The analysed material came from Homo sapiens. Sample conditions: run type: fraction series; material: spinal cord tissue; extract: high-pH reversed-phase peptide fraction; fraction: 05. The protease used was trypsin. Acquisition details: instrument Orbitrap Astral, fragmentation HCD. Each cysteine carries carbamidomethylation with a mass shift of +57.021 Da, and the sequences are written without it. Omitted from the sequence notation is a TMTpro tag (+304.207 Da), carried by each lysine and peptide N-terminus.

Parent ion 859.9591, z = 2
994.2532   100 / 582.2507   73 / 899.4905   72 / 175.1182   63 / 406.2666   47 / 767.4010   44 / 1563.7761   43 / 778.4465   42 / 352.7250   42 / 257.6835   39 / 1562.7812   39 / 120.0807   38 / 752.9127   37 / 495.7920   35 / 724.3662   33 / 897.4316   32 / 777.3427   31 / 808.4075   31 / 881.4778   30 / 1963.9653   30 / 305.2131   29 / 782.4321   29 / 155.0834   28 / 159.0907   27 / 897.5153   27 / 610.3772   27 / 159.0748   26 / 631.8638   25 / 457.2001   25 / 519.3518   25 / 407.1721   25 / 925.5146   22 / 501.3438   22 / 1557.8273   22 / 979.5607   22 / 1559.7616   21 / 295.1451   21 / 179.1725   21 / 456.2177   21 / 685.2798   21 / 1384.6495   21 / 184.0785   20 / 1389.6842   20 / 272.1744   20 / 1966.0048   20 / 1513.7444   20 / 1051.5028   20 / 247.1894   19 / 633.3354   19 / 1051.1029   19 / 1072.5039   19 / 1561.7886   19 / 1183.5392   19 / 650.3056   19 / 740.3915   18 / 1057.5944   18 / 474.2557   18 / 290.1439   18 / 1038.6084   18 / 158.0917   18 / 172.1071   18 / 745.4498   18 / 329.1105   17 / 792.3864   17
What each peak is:
- y(1) +R, 175.1182
- y(2) +D, 290.1439
- y(4) +YE, 582.2507
- y(8), 1072.5039
- b(1) +T, 406.2666
- b(2) +I, 519.3518
- b(4) +QM, 778.4465
- b(5) +F, 925.5146
- b(6) +L, 1038.6084
- y(1)-NH3, 158.0917
- y(9)-NH3, 1183.5392
- b(2)-H2O, 501.3438
- a(5), 897.5153
- QMF internal, 407.1721
- imm F, 120.0807
- whole tag, 305.2131
Peptide call: TIQMFLVYEDR
Conf.: 0.99
Mods: only the fixed ones
Formula: C72[13C]7H124N16[15N]2O22S
Intensity explained: 27%
Cleavages seen: 9 of 10
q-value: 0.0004
From protein: Transforming growth factor-beta receptor-associated protein 1 (TGFBRAP1, Q8WUH2)
Protein positions: 147-157
Taxon: Homo sapiens
Observed mass: 1717.904 Da
Order not fixed by the main ion series: Y8-E9